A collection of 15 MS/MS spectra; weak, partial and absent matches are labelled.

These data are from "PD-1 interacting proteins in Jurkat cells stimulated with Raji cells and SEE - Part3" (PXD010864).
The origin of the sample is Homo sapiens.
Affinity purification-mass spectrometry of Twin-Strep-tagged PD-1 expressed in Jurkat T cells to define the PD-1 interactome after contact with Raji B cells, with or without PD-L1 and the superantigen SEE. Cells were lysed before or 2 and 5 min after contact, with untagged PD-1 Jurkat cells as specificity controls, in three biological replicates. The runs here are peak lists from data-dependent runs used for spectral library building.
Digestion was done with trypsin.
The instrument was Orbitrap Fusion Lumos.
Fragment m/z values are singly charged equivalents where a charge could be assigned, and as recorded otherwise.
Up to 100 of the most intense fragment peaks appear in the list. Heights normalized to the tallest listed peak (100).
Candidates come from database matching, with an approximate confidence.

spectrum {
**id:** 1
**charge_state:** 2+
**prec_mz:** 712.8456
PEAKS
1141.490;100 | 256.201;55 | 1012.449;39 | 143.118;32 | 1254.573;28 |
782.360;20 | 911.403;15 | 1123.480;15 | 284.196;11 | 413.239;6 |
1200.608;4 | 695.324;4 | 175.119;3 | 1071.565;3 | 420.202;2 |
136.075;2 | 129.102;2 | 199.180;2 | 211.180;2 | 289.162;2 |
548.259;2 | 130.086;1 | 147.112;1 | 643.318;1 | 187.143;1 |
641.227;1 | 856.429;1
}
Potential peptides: {"[Carbamidomethyl]-LLETESFQMNR": "favoured"}
Peak annotations:
* 175.119 = y1
* 289.162 = y2
* 420.202 = y3
* 548.259 = y4
* 695.324 = y5
* 782.360 = y6
* 911.403 = y7
* 1012.449 = y8
* 1141.490 = y9
* 1254.573 = y10
* 284.196 = b2
* 413.239 = b3
* 1123.480 = y9-H2O
* 143.118 = a1
* 256.201 = a2

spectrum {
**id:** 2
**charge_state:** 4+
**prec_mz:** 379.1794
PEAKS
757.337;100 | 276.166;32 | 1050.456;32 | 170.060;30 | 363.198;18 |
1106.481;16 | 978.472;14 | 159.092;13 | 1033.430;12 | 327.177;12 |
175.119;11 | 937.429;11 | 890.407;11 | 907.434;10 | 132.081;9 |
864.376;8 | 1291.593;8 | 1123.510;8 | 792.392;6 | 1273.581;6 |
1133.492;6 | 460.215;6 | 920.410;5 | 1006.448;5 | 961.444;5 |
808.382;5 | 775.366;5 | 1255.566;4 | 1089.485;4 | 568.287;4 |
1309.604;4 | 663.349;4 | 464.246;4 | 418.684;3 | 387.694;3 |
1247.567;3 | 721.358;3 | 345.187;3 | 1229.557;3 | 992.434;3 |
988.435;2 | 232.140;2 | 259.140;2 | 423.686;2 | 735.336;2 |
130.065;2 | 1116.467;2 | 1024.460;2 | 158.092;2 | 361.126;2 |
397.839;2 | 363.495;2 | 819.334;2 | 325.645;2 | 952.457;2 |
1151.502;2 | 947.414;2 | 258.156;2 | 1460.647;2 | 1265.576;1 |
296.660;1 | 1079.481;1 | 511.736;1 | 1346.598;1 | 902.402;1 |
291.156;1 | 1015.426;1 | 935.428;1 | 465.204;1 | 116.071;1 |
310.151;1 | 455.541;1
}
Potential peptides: {"WELLQQVDTSTR with a calcium ion in place of two protons (+37.947 Da) (unlocalised)": "uncertain"}
Peak annotations:
* 175.119 = y1
* 276.166 = y2
* 363.198 = y3
* 464.246 = y4
* 1050.456 = b8
* 1151.502 = b9
* 158.092 = y1-NH3
* 258.156 = y2-H2O
* 259.140 = y2-NH3
* 345.187 = y3-H2O
* 1309.604 = y11-H2O
* 1033.430 = b8-NH3
* 1133.492 = b9-H2O
* 1123.510 = a9
* 159.092 = immonium W

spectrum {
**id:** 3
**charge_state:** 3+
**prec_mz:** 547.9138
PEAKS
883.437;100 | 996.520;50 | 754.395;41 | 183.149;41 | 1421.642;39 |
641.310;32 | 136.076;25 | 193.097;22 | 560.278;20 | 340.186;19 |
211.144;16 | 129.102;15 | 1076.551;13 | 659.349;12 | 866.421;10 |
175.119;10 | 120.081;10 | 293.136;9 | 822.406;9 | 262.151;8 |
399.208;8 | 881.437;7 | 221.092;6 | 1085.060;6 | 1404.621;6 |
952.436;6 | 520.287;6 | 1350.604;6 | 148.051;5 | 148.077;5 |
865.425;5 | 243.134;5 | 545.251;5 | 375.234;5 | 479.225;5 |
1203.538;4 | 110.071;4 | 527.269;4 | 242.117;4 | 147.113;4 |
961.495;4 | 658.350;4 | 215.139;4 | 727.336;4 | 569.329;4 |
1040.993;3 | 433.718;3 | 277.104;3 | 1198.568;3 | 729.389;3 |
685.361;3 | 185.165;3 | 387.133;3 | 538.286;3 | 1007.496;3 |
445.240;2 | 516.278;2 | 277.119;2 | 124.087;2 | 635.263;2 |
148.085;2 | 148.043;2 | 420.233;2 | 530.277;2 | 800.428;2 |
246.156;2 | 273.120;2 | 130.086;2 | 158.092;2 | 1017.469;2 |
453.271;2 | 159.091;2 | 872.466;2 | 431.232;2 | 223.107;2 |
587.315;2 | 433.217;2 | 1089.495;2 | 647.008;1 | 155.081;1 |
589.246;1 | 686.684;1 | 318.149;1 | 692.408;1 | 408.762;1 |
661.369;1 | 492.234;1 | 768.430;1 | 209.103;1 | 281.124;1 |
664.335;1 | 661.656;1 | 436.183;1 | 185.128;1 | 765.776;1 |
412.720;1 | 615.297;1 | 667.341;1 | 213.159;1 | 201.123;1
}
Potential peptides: {"GYAFNHS[Formyl]ADFETVR": "favoured"}
Peak annotations:
* 175.119 = y1
* 375.234 = y3
* 952.436 = y8
* 1089.495 = y9
* 545.251 = y9++
* 1203.538 = y10
* 1350.604 = y11
* 1421.642 = y12
* 221.092 = b2
* 158.092 = y1-NH3
* 1404.621 = y12-NH3
* 193.097 = a2
* 110.071 = immonium H
* 120.081 = immonium F
* 136.076 = immonium Y

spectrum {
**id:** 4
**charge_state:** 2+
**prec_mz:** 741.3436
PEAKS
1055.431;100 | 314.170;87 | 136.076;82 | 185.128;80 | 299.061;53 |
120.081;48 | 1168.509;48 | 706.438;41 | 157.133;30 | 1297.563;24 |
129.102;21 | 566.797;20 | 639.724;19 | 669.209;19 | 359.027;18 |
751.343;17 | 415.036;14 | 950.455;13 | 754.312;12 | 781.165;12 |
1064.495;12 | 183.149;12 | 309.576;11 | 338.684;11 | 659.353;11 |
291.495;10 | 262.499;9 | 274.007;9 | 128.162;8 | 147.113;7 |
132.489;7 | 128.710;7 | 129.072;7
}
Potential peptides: {"LAEISDVW[Oxidation]EEM[Oxidation]K": "uncertain"}
Peak annotations:
* 147.113 = y1
* 754.312 = y5
* 1055.431 = y8
* 1168.509 = y9
* 1297.563 = y10
* 185.128 = b2
* 314.170 = b3
* 129.102 = y1-H2O
* 157.133 = a2

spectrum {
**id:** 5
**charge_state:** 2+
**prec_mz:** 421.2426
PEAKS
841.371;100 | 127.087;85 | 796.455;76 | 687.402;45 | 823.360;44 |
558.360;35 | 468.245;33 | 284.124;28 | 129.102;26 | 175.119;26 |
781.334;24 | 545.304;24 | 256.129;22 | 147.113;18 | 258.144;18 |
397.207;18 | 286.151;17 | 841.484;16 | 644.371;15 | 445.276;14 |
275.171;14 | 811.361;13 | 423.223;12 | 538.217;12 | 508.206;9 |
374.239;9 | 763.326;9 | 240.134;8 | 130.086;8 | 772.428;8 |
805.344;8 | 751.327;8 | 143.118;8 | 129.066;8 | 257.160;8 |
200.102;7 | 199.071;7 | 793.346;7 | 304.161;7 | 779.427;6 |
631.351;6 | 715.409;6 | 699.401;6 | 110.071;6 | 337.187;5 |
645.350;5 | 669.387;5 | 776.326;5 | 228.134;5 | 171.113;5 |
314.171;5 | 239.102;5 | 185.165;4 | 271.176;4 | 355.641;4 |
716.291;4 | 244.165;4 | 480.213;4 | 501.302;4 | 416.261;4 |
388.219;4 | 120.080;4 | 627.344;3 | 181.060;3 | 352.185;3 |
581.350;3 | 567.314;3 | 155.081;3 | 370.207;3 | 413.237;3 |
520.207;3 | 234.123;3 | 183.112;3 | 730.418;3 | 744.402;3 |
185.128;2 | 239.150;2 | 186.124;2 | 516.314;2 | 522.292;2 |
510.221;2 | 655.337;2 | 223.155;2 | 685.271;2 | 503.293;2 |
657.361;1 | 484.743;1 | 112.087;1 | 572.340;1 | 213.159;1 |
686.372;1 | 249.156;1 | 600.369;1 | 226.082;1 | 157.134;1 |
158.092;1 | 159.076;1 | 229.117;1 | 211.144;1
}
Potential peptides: {"[Carbamidomethyl]-PELAVQK": "probable"}
Peak annotations:
* 147.113 = y1
* 275.171 = y2
* 374.239 = y3
* 445.276 = y4
* 558.360 = y5
* 687.402 = y6
* 155.081 = b1
* 284.124 = b2
* 397.207 = b3
* 468.245 = b4
* 567.314 = b5
* 129.102 = y1-H2O
* 130.086 = y1-NH3
* 257.160 = y2-H2O
* 258.144 = y2-NH3
* 669.387 = y6-H2O
* 127.087 = a1
* 256.129 = a2
* 314.171 = ELA internal
* 413.237 = ELAV internal

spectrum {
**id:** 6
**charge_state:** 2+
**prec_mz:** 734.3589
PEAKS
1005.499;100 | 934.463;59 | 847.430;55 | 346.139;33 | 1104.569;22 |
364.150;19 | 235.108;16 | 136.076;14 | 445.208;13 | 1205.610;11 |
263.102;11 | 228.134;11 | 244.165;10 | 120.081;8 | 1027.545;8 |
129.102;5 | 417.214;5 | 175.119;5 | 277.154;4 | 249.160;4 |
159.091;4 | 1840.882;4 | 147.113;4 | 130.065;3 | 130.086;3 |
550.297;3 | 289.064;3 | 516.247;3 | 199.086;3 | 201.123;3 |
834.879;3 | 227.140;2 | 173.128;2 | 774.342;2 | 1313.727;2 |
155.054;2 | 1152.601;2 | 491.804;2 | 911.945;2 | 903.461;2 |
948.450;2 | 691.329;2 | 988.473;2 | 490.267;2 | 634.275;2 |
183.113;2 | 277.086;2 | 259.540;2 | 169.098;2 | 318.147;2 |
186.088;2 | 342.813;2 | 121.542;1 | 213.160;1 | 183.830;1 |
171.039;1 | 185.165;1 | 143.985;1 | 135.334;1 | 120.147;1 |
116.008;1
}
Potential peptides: {"DFTVASPAEFVT[Formyl]R": "probable"}
Peak annotations:
* 175.119 = y1
* 550.297 = y4
* 847.430 = y7
* 934.463 = y8
* 1005.499 = y9
* 1104.569 = y10
* 1205.610 = y11
* 263.102 = b2
* 364.150 = b3
* 988.473 = y9-NH3
* 346.139 = b3-H2O
* 445.208 = b4-H2O
* 516.247 = b5-H2O
* 235.108 = a2
* 169.098 = PA internal
* 173.128 = TV-CO internal
* 183.113 = TV-H2O internal
* 201.123 = TV internal
* 120.081 = immonium F

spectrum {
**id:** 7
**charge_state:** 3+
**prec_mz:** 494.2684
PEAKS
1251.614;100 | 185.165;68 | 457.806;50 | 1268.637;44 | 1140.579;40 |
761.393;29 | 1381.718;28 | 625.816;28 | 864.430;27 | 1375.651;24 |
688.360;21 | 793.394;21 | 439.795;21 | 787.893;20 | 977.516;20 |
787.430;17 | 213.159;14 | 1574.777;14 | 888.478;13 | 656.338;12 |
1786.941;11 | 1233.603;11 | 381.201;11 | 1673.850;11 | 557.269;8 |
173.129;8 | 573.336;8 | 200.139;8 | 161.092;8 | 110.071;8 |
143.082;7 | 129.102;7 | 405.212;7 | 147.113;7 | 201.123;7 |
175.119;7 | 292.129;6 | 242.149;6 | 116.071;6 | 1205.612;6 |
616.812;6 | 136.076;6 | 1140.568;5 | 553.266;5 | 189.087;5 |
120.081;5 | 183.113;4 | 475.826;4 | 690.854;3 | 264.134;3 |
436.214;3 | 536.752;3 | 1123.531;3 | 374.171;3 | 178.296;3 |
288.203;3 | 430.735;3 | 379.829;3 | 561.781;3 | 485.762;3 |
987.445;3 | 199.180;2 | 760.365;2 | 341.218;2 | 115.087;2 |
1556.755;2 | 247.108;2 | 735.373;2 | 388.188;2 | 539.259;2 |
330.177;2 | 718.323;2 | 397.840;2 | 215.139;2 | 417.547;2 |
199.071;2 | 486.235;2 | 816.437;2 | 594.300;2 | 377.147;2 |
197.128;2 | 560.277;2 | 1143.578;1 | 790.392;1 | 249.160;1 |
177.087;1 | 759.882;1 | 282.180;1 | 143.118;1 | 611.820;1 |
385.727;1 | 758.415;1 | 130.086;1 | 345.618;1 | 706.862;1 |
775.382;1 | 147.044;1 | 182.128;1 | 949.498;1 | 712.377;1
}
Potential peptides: {"VIQYLAHVAS[Formyl]SHK": "uncertain", "VIQYLAHVASS[Formyl]HK": "uncertain"}
Peak annotations, taking the likeliest candidate:
* 147.113 = y1
* 486.235 = y4
* 557.269 = y5
* 656.338 = y6
* 793.394 = y7
* 864.430 = y8
* 977.516 = y9
* 1140.579 = y10
* 1268.637 = y11
* 1381.718 = y12
* 213.159 = b2
* 341.218 = b3
* 129.102 = y1-H2O
* 130.086 = y1-NH3
* 539.259 = y5-H2O
* 775.382 = y7-H2O
* 1251.614 = y11-NH3
* 625.816 = y11-H2O++
* 185.165 = a2
* 242.149 = IQ internal
* 264.134 = QY-CO internal
* 292.129 = QY internal
* 405.212 = IQY internal
* 110.071 = immonium H
* 136.076 = immonium Y

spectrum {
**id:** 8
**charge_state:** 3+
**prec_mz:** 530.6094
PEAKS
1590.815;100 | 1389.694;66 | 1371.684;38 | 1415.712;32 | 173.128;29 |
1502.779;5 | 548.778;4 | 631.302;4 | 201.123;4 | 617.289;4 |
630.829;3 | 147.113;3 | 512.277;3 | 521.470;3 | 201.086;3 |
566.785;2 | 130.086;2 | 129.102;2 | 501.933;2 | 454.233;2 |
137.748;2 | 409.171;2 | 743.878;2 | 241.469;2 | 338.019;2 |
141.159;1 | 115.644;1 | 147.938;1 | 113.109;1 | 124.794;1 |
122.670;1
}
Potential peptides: not identified

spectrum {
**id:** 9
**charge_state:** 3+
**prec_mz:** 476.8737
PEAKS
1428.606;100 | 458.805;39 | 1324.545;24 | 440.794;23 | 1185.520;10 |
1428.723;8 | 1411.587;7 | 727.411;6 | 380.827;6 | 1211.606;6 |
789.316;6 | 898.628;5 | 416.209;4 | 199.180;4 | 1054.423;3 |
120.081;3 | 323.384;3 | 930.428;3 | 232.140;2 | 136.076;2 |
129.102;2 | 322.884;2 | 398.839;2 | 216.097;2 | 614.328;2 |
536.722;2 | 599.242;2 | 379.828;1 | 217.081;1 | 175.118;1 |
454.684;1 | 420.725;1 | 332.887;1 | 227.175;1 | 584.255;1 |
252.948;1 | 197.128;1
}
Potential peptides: {"NELEIPGQYDGR + a calcium ion in place of two protons (+37.947 Da) (site open)": "uncertain"}
Peak annotations:
* 175.118 = y1
* 232.140 = y2
* 536.722 = y9++
* 1185.520 = y10
* 1054.423 = y9-H2O
* 584.255 = y10-H2O++
* 216.097 = a2
* 1428.606 = p
* 136.076 = immonium Y

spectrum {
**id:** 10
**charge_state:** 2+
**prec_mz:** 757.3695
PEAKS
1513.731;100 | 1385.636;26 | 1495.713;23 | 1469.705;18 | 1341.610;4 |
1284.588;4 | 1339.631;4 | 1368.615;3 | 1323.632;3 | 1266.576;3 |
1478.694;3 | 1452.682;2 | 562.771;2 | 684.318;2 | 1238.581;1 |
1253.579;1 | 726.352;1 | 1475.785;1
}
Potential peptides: {"FLEQQNQVLQTK with a calcium ion in place of two protons (+37.947 Da); the site is not settled": "uncertain"}
Peak annotations:
* 1253.579 = y10
* 1266.576 = b10
* 1238.581 = a10
* 1513.731 = p

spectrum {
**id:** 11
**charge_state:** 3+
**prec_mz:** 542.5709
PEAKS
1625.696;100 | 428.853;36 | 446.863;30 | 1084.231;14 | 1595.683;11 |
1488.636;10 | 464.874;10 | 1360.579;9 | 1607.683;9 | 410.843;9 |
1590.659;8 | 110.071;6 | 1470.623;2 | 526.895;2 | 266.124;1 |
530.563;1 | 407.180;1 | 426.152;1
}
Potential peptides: {"HQAFEAELSANQSR, carrying a calcium ion in place of two protons (+37.947 Da) at an undetermined site": "uncertain"}
Peak annotations:
* 1360.579 = y12
* 1488.636 = y13
* 266.124 = b2
* 426.152 = b7++
* 1470.623 = y13-H2O
* 1625.696 = p
* 110.071 = immonium H

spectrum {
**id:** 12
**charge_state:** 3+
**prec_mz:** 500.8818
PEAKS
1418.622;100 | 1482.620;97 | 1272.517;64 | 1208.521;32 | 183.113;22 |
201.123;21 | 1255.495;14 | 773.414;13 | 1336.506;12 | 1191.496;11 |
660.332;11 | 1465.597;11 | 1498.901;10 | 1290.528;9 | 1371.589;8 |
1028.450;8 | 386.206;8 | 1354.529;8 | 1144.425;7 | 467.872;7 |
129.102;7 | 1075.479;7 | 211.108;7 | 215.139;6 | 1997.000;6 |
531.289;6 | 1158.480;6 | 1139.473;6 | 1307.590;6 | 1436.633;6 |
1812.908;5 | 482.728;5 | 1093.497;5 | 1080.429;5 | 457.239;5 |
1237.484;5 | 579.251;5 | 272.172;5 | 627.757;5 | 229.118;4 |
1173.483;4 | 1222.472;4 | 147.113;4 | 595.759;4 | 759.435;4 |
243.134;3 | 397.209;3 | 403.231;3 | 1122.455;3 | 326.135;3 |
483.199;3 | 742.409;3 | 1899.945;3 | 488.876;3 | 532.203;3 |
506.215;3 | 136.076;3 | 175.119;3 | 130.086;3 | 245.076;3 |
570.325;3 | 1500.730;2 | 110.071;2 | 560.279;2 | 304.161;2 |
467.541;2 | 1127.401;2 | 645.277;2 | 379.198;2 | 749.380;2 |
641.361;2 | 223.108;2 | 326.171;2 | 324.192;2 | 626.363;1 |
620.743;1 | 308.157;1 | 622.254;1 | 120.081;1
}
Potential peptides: not identified

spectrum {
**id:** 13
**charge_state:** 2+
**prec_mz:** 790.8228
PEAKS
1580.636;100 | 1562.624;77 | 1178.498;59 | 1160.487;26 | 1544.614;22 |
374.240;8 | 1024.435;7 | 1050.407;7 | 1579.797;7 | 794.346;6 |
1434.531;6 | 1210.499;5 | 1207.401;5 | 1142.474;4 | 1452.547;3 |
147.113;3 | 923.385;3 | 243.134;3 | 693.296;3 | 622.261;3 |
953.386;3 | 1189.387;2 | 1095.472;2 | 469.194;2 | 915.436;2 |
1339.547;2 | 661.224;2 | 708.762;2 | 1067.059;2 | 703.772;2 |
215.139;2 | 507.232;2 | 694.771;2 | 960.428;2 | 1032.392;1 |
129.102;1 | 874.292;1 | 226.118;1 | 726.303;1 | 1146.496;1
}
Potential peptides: {"EASDPQPEEADGGLK, carrying a calcium ion in place of two protons (+37.947 Da) at an undetermined site": "uncertain"}
Peak annotations:
* 147.113 = y1
* 374.240 = y4
* 953.386 = y9
* 1178.498 = y11
* 726.303 = y14++
* 1207.401 = b11
* 1434.531 = b14
* 129.102 = y1-H2O
* 1160.487 = y11-H2O
* 874.292 = b8-H2O
* 1189.387 = b11-H2O
* 1580.636 = p

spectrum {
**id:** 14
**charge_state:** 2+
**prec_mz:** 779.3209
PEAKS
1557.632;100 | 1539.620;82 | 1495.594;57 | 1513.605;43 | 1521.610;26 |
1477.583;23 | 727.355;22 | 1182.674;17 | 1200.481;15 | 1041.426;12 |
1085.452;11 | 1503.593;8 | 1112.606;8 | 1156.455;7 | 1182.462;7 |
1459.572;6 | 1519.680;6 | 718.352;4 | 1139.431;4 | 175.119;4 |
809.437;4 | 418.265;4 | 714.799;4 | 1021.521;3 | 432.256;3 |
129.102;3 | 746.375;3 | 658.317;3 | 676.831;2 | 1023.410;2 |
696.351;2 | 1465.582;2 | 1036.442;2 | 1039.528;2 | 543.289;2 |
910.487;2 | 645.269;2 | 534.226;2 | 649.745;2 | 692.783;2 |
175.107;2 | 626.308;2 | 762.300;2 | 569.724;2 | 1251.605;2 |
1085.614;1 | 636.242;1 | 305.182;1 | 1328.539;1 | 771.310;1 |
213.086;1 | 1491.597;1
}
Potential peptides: {"ELDDATEANEGLSR + a calcium ion in place of two protons (+37.947 Da) (site open)": "uncertain"}
Peak annotations:
* 175.119 = y1
* 432.256 = y4
* 746.375 = y7
* 1085.452 = y10
* 1200.481 = y11
* 714.799 = y13++
* 645.269 = b6
* 543.289 = y5-H2O
* 658.317 = y6-NH3
* 534.226 = y10-H2O++
* 1182.462 = y11-H2O
* 649.745 = y12-NH3++
* 1557.632 = p

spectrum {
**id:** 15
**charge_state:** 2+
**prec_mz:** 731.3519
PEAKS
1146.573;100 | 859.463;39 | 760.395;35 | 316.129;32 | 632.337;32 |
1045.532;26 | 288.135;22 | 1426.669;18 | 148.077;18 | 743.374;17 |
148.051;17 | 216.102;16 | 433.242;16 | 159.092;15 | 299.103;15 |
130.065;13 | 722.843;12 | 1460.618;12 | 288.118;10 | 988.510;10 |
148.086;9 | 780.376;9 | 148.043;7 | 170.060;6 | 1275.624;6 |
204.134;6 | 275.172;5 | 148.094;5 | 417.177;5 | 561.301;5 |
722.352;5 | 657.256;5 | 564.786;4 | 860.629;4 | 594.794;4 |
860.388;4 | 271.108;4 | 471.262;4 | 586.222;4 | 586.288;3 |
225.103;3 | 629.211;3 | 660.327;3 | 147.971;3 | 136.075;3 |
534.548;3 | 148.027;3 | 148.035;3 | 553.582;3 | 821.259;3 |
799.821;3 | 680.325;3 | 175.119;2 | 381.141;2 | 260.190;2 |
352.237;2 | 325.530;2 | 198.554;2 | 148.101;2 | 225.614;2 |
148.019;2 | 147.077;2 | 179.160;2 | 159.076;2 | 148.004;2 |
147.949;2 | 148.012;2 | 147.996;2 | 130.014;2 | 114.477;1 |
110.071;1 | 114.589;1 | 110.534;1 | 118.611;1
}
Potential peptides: no peptide assigned